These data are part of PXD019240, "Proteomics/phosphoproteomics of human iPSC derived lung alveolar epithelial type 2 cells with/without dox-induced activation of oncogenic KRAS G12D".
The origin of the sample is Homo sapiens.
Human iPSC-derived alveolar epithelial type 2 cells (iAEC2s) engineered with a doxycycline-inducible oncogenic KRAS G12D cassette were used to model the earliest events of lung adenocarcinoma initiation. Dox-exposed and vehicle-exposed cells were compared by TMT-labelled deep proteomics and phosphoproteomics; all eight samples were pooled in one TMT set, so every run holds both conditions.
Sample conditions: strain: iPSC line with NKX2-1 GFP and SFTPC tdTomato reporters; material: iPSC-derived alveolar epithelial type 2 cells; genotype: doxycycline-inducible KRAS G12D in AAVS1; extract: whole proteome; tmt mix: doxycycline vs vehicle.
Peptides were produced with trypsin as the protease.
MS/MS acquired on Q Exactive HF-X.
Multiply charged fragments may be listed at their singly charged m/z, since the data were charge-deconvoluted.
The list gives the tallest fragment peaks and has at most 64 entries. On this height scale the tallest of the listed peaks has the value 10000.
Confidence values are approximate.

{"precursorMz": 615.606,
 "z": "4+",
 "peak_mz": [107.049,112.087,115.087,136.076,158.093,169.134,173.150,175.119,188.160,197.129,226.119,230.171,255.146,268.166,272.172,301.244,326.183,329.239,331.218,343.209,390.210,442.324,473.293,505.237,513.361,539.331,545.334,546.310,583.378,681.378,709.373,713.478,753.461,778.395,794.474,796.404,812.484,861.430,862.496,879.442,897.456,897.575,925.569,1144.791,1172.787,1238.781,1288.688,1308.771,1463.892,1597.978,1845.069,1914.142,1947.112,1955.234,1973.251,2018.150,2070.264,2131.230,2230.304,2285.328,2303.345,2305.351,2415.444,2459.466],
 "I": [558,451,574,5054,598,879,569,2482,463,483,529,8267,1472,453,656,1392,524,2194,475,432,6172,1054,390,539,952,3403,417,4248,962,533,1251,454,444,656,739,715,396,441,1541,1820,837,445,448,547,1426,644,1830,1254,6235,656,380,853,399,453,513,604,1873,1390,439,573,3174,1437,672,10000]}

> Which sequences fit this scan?
[TMT6plex]-TTNYSTVPQK[TMT6plex]QTLPVAPR - 0.99

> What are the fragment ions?
112.087 -> imm. R-NH3, 136.076 -> imm. Y, 158.093 -> y1-NH3, 175.119 -> y1, 230.171 -> cleaved tag, 255.146 -> y2-NH3, 268.166 -> internal-PVA, 272.172 -> y2, 326.183 -> y3-NH3, 331.218 -> b1, 343.209 -> y3, 539.331 -> y5, 546.310 -> b3, 583.378 -> internal-PQK[TMT6plex], 681.378 -> a4, 709.373 -> b4, 753.461 -> y7, 778.395 -> b5-H2O, 796.404 -> b5, 812.484 -> internal-PQK[TMT6plex]QT, 879.442 -> b6-H2O, 897.456 -> b6, 925.569 -> internal-PQK[TMT6plex]QTL, 1238.781 -> y9, 1463.892 -> y11, 2018.150 -> b14